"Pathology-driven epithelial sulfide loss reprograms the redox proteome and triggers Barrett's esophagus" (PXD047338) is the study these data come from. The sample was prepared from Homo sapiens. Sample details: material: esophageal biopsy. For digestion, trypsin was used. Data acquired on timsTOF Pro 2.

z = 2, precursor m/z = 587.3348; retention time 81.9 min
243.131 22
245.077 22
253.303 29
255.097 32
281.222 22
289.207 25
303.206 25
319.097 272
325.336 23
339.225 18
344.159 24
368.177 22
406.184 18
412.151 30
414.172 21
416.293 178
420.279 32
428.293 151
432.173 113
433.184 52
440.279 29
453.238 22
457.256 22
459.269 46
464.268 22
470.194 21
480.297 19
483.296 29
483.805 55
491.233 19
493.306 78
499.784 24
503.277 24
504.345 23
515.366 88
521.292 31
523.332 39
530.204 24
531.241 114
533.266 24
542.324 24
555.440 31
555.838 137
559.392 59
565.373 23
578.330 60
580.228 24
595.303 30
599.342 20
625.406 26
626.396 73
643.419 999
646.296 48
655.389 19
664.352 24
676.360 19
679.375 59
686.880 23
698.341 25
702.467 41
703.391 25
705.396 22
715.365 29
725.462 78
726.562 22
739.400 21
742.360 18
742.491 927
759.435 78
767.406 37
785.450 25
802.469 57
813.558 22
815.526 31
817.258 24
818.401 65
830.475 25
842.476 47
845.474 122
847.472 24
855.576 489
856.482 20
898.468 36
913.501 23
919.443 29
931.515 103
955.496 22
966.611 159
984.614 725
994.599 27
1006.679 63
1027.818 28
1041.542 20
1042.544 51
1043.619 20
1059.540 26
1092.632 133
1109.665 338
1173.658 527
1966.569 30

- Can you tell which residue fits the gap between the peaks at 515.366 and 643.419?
  The spacing comes out at 128.053. That corresponds to glutamine (Q), residue mass 128.059.

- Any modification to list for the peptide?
  Yes (acetylation on the N-terminus and oxidation on M1).

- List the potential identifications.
  (ac)-M(ox)ELVQVLKR, near certain

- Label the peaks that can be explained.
  * 643.419 = y5
* 742.491 = y6
* 984.614 = y8
* 1173.658 = parent
* 855.576 = y7
* 319.097 = b2
* 416.293 = y3
* 966.611 = y8-H2O
* 428.293 = y7++
* 531.241 = b4
* 432.173 = b3
* 515.366 = y4
* 725.462 = y6-NH3
* 626.396 = y5-NH3
* 578.330 = parent-H2O++
* 483.805 = y8-H2O++
* 255.097 = b2-CH4SO
* 595.303 = b5-CH4SO
* 243.131 = EL internal
* 368.177 = b3-CH4SO
* 414.172 = b3-H2O

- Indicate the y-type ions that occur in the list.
  y3, y4, y5, y6, y7 and y8.

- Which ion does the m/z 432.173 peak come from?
  m/z 432.173 represents b3, namely the first 3 residues (MEL), charge 1+.